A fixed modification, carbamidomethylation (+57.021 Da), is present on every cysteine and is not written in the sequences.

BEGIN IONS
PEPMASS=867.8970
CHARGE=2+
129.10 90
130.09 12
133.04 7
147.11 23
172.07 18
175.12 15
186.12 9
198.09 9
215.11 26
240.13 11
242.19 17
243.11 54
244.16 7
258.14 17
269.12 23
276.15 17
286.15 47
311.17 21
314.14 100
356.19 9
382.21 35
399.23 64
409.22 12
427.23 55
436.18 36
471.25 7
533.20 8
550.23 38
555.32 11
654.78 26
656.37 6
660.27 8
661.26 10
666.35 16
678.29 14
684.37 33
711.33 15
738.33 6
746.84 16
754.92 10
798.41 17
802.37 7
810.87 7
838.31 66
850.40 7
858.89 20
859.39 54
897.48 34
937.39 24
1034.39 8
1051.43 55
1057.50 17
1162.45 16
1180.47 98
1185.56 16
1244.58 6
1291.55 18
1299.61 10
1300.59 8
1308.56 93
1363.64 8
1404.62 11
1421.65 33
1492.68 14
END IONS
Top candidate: GGGAALKENVCQNCEK
Posterior probability: 0.99
Modifications: only the fixed ones | Molecular formula: C68H115N23O26S2 | Precursor error: -1.8 ppm | Explained intensity: 88% | Backbone bonds with an ion: 14 of 15 | Species: Mus musculus | Precursor neutral mass: 1733.779 Da | Order taken from the database: none
Peak annotations:
147.11	y1
276.15	y2
436.18	y3
550.23	y4
678.29	y5
838.31	y6
937.39	y7
1051.43	y8
1180.47	y9
1308.56	y10
654.78	y10^2
1421.65	y11
711.33	y11^2
1492.68	y12
746.84	y12^2
810.87	y14^2
172.07	b3
243.11	b4
314.14	b5
427.23	b6
555.32	b7
684.37	b8
798.41	b9
897.48	b10
1057.50	b11
1185.56	b12
1299.61	b13
129.10	y1-H2O
130.09	y1-NH3
258.14	y2-H2O
533.20	y4-NH3
660.27	y5-H2O
661.26	y5-NH3
1034.39	y8-NH3
1162.45	y9-H2O
1404.62	y11-NH3
738.33	y12-NH3^2
802.37	y14-NH3^2
409.22	b6-H2O
666.35	b8-H2O
215.11	a4
286.15	a5
399.23	a6
656.37	a8
858.89	precursor-H2O^2
859.39	precursor-NH3^2
242.19	internal-LK
471.25	internal-KENV
133.04	C(cam) immonium

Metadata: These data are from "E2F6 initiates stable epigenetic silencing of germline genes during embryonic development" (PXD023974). The biological source of the sample is Mus musculus. Experimental condition: strain: E14TG2a embryonic stem cells; material: nuclear extract; genotype: 3xHA-E2F6 expressing; treatment: anti-HA immunoprecipitation. The data come from Q Exactive Plus.